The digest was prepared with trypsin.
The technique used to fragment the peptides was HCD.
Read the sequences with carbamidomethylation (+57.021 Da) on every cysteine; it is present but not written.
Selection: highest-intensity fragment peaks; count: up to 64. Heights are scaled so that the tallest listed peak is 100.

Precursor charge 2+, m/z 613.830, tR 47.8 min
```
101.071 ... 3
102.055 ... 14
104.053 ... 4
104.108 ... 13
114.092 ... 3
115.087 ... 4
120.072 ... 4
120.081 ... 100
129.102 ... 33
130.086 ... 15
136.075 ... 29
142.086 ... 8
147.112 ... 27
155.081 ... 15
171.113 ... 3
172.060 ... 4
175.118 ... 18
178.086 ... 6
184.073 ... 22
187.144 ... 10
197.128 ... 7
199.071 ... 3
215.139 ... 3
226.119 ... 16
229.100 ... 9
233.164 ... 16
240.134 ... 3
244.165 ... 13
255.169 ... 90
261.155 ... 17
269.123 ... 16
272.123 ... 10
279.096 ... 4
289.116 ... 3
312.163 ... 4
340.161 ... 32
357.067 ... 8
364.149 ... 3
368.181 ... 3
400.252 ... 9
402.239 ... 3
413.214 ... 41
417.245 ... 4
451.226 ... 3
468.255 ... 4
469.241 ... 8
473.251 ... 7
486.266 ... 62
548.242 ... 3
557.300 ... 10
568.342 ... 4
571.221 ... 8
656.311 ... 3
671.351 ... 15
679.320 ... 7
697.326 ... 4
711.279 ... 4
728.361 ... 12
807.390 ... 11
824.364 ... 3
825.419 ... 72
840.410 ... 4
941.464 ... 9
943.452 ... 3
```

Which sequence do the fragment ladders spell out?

In neutral form, the 2+ precursor at m/z 613.830 has a mass of 1225.645 Da.

Stepping through the y ions from the C-terminus, beginning from water plus a proton (19.018):
y1 147.112: +128.094 = K
y2 261.155: +114.043 = N
y4 486.266: +225.111 = perhaps P + Q (order unknown)
y5 557.300: +71.034 = A
y6 671.351: +114.051 = N
y7 728.361: +57.010 = G
y8 825.419: +97.058 = P
Remaining mass between the last y ion and MH+: 401.23 = residues not identified by this step

Reading from the N-terminal end, the b series starts at a proton (1.007):
b1 142.086: +141.079 = V with the terminal +42.01
b2 255.169: +113.083 = L/I
b3 402.239: +147.070 = F

Partial sequence: [+42.0106]-VLFPGNA[gap 225.111]NK. Leu and Ile weigh the same, so both are written L.

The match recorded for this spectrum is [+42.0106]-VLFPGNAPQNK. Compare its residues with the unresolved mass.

Gap 225.111 -> PQ (225.111)
Peptide mass: 1225.646 Da (calculated).

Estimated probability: 99%
Assigned peaks: 101.071 Imm-Q, 114.092 a1, 120.081 Imm-F, 129.102 y1-18, 130.086 y1-17, 142.086 b1, 147.112 y1, 155.081 internal PG, 226.119 internal PQ, 255.169 b2, 261.155 y2, 269.123 internal PGN, 340.161 internal PQN, 402.239 b3, 413.214 y8^2+, 468.255 y4-18, 469.241 y4-17, 486.266 y4, 557.300 y5, 671.351 y6, 728.361 y7, 825.419 y8